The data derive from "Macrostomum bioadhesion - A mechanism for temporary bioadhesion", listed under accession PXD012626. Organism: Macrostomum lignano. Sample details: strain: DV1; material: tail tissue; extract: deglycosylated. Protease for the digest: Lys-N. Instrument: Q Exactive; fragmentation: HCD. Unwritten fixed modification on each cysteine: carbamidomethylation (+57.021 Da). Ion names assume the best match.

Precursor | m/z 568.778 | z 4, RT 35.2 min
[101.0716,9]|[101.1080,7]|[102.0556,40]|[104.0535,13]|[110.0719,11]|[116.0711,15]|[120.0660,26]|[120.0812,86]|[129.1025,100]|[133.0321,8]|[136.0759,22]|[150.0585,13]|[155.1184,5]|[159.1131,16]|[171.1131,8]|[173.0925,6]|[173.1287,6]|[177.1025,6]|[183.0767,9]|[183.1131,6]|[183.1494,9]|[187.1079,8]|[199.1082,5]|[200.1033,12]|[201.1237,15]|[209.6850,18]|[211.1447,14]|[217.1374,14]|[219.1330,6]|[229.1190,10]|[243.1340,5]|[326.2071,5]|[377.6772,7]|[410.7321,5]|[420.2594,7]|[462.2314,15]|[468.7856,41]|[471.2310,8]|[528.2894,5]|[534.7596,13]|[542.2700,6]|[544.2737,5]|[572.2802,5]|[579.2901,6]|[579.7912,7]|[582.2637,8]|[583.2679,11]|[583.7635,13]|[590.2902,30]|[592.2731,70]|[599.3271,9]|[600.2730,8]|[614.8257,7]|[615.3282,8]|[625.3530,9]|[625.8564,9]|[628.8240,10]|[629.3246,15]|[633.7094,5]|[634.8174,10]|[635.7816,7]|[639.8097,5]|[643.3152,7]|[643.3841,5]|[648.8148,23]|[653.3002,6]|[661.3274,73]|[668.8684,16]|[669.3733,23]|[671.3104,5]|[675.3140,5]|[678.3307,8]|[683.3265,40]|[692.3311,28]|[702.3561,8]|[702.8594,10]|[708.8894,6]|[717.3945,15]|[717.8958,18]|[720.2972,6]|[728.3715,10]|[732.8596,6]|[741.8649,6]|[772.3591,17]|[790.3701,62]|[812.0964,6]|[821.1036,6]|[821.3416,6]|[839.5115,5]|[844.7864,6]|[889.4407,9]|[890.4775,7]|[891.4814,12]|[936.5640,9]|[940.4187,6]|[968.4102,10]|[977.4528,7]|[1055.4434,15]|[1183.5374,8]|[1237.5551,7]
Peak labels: 101.07 is immonium Q | 101.11 is a_1 | 102.06 is y_1-H2O | 120.07 is y_1 | 120.08 is immonium F | 159.11 is internal SV-CO | 173.09 is y_2-H2O | 173.13 is internal LS-CO | 183.11 is internal LS-H2O | 187.11 is internal SV | 199.11 is b_2-NH3 | 200.10 is internal AQ | 201.12 is internal LS | 229.12 is internal DL | 462.23 is y_4 | 471.23 is internal AQRD | 534.76 is b_9++ | 572.28 is y_5-H2O | 583.27 is b_10-H2O++ | 583.76 is b_10-NH3++ | 590.29 is y_5 | 592.27 is b_10++ | 639.81 is b_11-H2O++ | 643.32 is y_6-H2O | 648.81 is b_11++ | 661.33 is y_6 | 683.33 is b_12-H2O++ | 692.33 is b_12++ | 732.86 is b_13-H2O++ | 741.86 is b_13++ | 772.36 is y_7-H2O | 790.37 is y_7 | 889.44 is y_8 | 1183.54 is b_10
Proposed peptide: KSFTGREFDDLSVEAQRDAT [highly likely, 90%]
Mods: none; Calculated mass: 2271.0768 Da; Matched intensity: 50%; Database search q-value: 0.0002